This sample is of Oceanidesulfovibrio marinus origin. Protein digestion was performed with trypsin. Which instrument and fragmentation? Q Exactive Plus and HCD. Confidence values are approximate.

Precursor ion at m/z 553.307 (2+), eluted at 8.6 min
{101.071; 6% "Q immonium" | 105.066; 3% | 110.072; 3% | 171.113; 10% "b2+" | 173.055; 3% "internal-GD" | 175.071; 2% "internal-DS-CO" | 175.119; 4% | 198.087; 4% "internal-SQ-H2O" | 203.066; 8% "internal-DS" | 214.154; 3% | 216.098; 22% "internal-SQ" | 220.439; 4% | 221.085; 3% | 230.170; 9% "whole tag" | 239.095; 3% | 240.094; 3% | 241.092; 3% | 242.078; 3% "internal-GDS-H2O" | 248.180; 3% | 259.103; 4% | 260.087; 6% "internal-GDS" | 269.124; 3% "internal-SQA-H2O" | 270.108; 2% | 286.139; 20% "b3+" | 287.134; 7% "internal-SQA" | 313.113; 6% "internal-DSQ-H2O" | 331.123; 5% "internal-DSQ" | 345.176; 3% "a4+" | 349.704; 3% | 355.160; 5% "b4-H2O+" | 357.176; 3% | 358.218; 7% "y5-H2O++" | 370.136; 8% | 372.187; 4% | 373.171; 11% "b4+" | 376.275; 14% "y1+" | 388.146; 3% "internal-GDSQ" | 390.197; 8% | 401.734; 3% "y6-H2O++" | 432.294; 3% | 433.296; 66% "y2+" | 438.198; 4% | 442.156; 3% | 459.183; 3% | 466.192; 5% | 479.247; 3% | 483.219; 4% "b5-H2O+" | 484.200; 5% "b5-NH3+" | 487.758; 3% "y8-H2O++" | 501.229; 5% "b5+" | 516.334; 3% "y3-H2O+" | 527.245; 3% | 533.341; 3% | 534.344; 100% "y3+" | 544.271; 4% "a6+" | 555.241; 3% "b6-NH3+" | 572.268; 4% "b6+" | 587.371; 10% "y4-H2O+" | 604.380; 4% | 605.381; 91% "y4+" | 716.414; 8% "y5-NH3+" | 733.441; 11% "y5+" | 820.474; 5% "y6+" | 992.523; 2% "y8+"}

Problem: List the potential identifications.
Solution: LGDSQATGK[+229.1629]
Confidence in the match: confident, 99%

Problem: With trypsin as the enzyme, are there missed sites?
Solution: No.